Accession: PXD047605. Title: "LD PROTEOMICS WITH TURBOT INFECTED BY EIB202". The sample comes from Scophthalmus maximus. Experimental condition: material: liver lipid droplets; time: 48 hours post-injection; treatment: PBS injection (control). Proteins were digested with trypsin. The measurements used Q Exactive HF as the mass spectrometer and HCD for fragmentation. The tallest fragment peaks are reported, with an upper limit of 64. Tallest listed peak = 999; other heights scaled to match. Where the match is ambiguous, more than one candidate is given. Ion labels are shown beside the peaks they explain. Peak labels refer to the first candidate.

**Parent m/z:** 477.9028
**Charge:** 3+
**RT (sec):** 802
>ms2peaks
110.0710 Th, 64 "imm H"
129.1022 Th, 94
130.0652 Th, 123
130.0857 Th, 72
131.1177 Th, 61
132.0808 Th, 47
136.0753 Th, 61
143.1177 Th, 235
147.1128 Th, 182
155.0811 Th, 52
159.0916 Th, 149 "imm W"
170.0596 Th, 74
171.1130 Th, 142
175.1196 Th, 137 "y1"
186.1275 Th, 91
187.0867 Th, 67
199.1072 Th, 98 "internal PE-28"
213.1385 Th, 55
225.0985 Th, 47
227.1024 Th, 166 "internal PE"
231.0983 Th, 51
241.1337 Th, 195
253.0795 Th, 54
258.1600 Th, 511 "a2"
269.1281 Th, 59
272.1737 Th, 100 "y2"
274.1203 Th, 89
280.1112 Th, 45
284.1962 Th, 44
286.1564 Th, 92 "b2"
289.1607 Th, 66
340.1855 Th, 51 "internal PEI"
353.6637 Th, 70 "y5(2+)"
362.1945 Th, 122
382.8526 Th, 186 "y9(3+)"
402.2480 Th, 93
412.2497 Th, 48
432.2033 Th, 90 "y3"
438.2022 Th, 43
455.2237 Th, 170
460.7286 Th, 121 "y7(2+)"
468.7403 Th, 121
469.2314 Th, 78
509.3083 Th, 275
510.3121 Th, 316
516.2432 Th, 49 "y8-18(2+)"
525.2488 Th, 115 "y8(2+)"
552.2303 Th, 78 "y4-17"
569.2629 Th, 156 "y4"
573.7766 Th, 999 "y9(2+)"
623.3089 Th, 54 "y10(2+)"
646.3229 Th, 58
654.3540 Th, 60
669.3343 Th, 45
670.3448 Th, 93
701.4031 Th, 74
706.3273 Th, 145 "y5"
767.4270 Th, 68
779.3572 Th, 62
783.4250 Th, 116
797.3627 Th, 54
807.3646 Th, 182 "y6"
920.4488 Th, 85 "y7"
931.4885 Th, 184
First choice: WVPEITHHC(+57.02)PR (0.99)
Modified residues: carbamidomethylation on C9
Molecular formula: C64H94N20O16S
Calculated mass: 1430.6877 Da
Mass error: -0.8 ppm
Explained intensity: 47%
Backbone bonds with an ion: 10 of 10
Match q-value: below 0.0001
Precursor neutral mass: 1430.687 Da
Residues whose order the peaks leave open: none